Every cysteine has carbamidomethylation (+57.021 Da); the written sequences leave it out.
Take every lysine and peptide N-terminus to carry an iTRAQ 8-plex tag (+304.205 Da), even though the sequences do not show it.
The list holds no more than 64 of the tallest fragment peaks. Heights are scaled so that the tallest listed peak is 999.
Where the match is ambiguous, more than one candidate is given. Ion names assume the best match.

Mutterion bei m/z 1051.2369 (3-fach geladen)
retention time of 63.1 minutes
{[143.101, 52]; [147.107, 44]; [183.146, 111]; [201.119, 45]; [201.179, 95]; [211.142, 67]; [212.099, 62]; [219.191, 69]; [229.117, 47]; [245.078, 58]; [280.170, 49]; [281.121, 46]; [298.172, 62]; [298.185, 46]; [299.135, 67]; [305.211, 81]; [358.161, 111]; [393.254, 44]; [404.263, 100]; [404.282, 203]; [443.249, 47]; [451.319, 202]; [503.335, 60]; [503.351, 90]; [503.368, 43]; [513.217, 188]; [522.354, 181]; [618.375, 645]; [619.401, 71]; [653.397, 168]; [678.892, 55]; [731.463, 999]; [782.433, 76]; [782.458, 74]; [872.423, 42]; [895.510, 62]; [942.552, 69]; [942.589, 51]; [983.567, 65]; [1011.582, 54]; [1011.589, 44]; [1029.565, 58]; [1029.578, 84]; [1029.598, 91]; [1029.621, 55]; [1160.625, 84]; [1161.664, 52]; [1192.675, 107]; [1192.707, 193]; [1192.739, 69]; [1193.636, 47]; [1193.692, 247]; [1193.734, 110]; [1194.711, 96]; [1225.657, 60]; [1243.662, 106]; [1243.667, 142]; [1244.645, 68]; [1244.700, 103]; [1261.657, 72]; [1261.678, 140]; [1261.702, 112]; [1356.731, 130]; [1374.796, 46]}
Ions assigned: 229.12 (int(DI)); 245.08 (int(DE)); 299.14 (int(PNS)); 305.21 (whole tag); 358.16 (int(LDE)); 404.28 (b1); 443.25 (int(ISIE)); 451.32 (y1); 503.35 (b2); 522.35 (y2); 618.38 (b3); 653.40 (y3); 731.46 (b4); 782.43 (y4); 895.51 (y5); 942.55 (b6); 1011.58 (b7-H2O); 1029.60 (b7); 1192.71 (y8)
Ranking:
#1 VVDIPNSM[+15.9949]TVLDELLPISIEMAK (confidence 0.75)
#2 VVDIPNSMTVLDELLP[+15.9949]ISIEMAK (confidence 0.20)
The peaks do not settle the modification site.
Precursor neutral mass: 3150.689 Da

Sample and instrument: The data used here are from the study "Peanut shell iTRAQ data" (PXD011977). The sample was sourced from Arachis hypogaea. Sample details: run type: fraction series; material: shell; extract: high-pH reversed-phase peptide fraction; itraq channels: mixed treatment conditions. The proteins were cleaved with trypsin. Instrument for these spectra: TripleTOF 5600.